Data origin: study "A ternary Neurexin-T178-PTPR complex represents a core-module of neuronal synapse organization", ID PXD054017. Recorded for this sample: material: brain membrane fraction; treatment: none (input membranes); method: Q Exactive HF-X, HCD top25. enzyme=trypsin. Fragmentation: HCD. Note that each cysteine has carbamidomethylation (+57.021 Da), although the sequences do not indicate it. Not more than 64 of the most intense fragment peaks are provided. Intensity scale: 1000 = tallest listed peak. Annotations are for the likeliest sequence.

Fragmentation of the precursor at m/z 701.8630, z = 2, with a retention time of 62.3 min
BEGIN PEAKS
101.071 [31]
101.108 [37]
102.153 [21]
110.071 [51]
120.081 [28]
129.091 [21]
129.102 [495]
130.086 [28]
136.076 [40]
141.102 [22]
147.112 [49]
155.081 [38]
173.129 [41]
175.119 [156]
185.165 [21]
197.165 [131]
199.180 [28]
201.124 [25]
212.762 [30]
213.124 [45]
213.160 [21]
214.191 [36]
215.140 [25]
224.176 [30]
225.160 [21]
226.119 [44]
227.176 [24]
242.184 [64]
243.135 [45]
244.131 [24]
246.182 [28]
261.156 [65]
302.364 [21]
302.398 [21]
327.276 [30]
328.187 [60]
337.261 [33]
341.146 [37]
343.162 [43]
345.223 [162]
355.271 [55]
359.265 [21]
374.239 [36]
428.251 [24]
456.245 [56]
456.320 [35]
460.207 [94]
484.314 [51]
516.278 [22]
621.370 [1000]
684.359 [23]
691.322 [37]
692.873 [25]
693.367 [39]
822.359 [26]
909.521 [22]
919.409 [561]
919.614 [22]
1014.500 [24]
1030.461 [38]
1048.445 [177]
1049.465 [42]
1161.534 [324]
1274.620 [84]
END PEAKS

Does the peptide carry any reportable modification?
No, none to report.

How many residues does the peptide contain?
Peptide length = 12 residues.

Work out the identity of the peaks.
175.119 is y1, 345.223 is y3, 691.322 is y6, 822.359 is y7, 919.409 is y8, 460.207 is y8 2+, 1048.445 is y9, 1161.534 is y10, 1274.620 is y11, 242.184 is b2, 355.271 is b3, 484.314 is b4, 1030.461 is y9-H2O, 224.176 is b2-H2O, 225.160 is b2-NH3, 337.261 is b3-H2O, 101.108 is a1, 214.191 is a2, 327.276 is a3, 456.320 is a4, 199.180 is internal-II-CO, 215.140 is internal-IE-CO, 227.176 is internal-II, 243.135 is internal-IE, 1049.465 is y9 M+1

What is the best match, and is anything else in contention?
1) KIIEPMACDGLR - very strong, 99%